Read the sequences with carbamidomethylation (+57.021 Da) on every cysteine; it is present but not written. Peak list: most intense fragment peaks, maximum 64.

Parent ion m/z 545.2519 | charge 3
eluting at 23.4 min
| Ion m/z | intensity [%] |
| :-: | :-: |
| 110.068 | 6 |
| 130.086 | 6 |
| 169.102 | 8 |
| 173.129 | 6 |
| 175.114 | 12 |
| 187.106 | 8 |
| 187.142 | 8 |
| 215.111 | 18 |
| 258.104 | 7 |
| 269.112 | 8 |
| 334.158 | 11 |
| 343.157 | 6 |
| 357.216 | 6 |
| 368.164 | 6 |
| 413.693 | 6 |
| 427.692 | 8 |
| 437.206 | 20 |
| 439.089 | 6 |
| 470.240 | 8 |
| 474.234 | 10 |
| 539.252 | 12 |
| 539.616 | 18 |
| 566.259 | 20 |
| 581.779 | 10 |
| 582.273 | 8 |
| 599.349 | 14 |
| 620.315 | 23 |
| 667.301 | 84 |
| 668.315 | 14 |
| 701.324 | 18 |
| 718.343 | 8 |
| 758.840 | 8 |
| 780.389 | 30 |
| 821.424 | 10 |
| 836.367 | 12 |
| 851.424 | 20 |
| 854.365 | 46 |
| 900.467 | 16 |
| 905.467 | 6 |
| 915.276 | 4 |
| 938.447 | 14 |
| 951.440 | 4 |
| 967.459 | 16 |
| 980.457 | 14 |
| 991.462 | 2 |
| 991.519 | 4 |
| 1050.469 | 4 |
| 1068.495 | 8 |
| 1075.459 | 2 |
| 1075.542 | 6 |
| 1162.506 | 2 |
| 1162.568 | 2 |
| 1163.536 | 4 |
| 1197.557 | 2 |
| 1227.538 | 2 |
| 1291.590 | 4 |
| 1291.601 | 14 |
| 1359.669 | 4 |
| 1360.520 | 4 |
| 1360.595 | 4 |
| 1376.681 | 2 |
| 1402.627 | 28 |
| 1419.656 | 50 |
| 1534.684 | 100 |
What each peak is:
437.206	y3
566.259	y4
667.301	y5
334.158	y5++
780.389	y6
851.424	y7
938.447	y8
1162.568	y10
581.779	y10++
1291.590	y11
1419.656	y12
1534.684	y13
343.157	b3
854.365	b8
427.692	b8++
967.459	b9
1068.495	b10
1197.557	b11
1402.627	y12-NH3
701.324	y12-H2O++
758.840	y13-H2O++
836.367	b8-H2O
1050.469	b10-H2O
187.106	a2
539.252	p-H2O+++
Leading candidate: VDQESHSAITEFDR
Confidence: 99%
Lower-ranked matches: none in contention
Formula: C68H104N20O27; Calculated mass: 1632.7380 Da; Explained intensity: 64%; Backbone bonds with an ion: 10 of 13; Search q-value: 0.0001; Species: Actinidia chinensis

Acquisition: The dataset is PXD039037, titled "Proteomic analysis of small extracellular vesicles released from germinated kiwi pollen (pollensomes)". Taxonomy: Actinidia chinensis. Extracellular vesicles (pollensomes) were isolated from the medium of kiwi pollen germinated in vitro and profiled by proteomics. The aim was to characterise the vesicle proteome and its markers such as ALIX homolog. Experimental condition: material: extracellular vesicles from pollen; treatment: germinated pollen; medium: germination medium (10% sucrose, boric acid, calcium nitrate). The proteins underwent trypsin digestion. Instrument used: TripleTOF 6600.